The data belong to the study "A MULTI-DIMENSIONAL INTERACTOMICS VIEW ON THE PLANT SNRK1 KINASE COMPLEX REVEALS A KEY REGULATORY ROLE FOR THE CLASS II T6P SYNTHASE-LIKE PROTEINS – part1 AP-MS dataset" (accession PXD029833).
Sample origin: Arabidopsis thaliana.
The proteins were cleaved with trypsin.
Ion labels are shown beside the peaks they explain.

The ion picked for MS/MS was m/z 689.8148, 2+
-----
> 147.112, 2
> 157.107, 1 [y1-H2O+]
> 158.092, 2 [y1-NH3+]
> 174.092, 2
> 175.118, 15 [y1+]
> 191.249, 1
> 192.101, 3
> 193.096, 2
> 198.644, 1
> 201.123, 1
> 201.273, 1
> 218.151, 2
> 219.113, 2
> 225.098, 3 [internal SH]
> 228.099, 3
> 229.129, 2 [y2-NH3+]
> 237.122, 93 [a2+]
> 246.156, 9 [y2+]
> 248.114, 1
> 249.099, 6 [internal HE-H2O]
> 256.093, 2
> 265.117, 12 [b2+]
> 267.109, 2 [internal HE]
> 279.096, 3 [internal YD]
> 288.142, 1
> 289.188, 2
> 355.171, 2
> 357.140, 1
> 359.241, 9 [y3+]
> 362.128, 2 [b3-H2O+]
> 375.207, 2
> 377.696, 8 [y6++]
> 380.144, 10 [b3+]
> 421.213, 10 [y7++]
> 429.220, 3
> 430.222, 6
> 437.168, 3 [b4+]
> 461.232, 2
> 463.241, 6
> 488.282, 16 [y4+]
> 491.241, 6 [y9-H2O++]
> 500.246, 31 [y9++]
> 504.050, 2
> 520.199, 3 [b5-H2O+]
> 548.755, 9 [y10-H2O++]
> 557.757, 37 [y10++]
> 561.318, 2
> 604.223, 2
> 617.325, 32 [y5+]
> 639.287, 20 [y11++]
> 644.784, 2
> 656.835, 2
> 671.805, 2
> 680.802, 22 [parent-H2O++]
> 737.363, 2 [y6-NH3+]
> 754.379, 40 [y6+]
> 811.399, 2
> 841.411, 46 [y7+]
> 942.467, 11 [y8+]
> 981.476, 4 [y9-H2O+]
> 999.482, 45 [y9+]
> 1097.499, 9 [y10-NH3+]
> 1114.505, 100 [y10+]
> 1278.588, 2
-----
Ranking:
* TYDGTSHEELAR [very strong]
Mods: none
Chemical formula: C57H87N17O23
Precursor error: -0.7 ppm
Matched intensity: 90%
Backbone bonds with an ion: 11 of 11
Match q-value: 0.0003
Precursor neutral mass: 1377.615 Da
Order not fixed by the main ion series: none